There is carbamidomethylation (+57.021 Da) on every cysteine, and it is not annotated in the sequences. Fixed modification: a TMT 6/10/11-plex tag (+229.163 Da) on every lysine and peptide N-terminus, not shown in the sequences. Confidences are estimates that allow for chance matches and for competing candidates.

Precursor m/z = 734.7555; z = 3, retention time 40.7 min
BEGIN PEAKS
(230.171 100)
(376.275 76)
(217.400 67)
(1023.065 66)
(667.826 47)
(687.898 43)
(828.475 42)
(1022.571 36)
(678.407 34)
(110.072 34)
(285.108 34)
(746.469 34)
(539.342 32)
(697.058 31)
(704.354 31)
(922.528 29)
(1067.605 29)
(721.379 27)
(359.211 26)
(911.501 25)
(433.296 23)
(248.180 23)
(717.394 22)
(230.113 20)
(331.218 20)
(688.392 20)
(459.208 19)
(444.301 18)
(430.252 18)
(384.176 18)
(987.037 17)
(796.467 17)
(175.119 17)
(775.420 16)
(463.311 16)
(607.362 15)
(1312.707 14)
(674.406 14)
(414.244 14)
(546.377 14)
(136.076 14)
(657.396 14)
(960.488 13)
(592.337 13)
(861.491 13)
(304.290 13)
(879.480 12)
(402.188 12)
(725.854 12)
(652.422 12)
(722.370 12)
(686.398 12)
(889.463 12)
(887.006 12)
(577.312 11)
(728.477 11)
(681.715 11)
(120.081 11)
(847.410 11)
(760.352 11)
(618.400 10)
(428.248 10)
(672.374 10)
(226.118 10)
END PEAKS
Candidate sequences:
1. EAFSGPAAGKPFRPQAL (confidence 99%)
Molecular formula: C96[13C]8H162N24[15N]2O26
Monoisotopic mass: 2201.2363 Da
Bond coverage: 8 of 16
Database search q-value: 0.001
Specificity: one end was not made by the enzyme
Residues whose order the peaks leave open: S4-G5, P6-A7, G9-K10, P11-R13, P14-L17
Peak identities: 120.081 = immonium F, 226.118 = int(GPA), 230.171 = cleaved tag, 331.218 = a1, 359.211 = b1, 428.248 = y4, 430.252 = b2, 577.312 = b3, 657.396 = y10^2, 687.898 = b10^2, 721.379 = b5, 828.475 = y7, 879.480 = b13-NH3^2, 887.006 = y15^2, 889.463 = b7, 922.528 = y16^2, 960.488 = b8

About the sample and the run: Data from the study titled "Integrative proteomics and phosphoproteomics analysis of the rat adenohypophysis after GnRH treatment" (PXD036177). Organism(s): Rattus norvegicus. Sample conditions: material: adenohypophysis; multiplexed conditions: negative control and GnRH (gonadorelin) treated. The protein sample was treated with trypsin for digestion. Instrument = Q Exactive HF; fragmentation = HCD.